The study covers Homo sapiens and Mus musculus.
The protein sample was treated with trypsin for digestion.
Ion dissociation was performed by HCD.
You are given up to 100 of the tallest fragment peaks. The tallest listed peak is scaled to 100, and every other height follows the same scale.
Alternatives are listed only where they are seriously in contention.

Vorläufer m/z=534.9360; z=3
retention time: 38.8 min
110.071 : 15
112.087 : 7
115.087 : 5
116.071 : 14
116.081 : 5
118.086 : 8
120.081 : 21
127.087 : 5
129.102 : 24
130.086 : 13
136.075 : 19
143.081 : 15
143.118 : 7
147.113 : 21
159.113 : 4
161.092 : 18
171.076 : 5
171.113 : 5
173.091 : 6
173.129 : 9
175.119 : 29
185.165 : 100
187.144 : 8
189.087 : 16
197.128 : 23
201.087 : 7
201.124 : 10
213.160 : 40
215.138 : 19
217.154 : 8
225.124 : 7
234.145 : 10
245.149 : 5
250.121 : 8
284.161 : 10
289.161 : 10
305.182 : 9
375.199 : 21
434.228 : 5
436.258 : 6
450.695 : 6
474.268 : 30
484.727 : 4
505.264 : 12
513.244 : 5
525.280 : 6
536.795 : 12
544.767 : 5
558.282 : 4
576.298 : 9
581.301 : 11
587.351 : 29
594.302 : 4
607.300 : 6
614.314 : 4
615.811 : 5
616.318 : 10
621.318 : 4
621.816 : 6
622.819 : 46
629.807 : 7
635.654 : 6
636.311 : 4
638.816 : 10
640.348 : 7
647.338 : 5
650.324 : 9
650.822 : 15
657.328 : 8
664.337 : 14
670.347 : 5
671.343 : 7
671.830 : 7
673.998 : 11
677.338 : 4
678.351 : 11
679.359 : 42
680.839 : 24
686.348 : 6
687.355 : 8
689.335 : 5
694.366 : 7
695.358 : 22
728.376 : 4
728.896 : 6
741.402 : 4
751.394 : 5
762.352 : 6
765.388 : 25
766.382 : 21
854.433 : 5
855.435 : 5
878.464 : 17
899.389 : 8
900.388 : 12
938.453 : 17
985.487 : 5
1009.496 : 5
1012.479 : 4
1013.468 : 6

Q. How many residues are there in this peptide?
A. Residue count: 15.

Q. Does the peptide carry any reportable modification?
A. Modifications to report: none.

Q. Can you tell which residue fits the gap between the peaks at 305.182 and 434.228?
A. The spacing comes out at 129.046. That corresponds to glutamate (E), residue mass 129.043.

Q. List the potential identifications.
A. ELEARLEDAAAEASK - 0.99

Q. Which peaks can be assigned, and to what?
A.
- 129.10: y(1)-H2O
- 680.84: y(13)²⁺
- 147.11: y(1)
- 215.14: a(2)
- 938.45: b(8)-H2O
- 130.09: y(1)-NH3
- 505.26: y(5)
- 581.30: b(5)-H2O
- 616.32: y(12)²⁺
- 234.15: y(2)
- 576.30: y(6)
- 305.18: y(3)
- 671.83: y(13)-H2O²⁺
- 225.12: b(2)-H2O
- 112.09: imm. R-NH3
- 1009.50: b(9)-H2O
- 647.34: y(7)
- 434.23: y(4)
- 558.28: y(6)-H2O
- 728.38: y(14)-H2O²⁺
Apparently also in the isolation window: YPHC(cam)AVNGLLVAER, 3+, precursor 533.61. Ions: y(1) 175.12, y(3) 375.20, y(4) 474.27, y(5) 587.35, b(8) 899.39